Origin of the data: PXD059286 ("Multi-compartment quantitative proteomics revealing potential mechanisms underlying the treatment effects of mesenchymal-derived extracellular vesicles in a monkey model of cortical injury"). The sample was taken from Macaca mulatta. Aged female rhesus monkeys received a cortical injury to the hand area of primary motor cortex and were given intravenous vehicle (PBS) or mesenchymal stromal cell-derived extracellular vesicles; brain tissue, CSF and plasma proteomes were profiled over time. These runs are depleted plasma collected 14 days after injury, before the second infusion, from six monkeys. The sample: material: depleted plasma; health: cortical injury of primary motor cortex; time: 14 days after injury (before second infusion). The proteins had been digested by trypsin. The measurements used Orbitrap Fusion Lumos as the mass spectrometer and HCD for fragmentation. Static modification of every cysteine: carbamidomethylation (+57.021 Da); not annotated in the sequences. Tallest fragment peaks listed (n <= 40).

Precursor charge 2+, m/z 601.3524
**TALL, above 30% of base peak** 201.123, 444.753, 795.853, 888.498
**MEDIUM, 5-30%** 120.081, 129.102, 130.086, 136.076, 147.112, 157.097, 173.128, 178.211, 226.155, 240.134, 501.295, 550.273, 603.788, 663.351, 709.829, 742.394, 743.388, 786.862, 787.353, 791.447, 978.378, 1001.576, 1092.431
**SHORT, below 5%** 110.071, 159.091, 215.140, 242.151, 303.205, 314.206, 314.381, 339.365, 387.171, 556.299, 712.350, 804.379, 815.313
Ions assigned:
m/z 888.50: y8
m/z 444.75: y8^2
m/z 201.12: b2
m/z 173.13: a2
m/z 129.10: y1-H2O
m/z 501.30: y9^2
m/z 663.35: y6
m/z 147.11: y1
m/z 226.16: int(PK)
m/z 791.45: y7
m/z 1001.58: y9
m/z 550.27: y5
m/z 157.10: int(GV)
m/z 130.09: y1-NH3
m/z 314.21: b3
m/z 303.21: y3
Match: SLLPKLSCGVK 0.99
Modified residues: only the fixed ones | Formula: C53H96N14O15S | Calculated mass: 1200.6900 Da | Backbone bonds with an ion: 7 of 10 | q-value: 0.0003 | Observed mass: 1200.690 Da | Order not shown by the fragments: S1-L2, S7-C8, G9-V10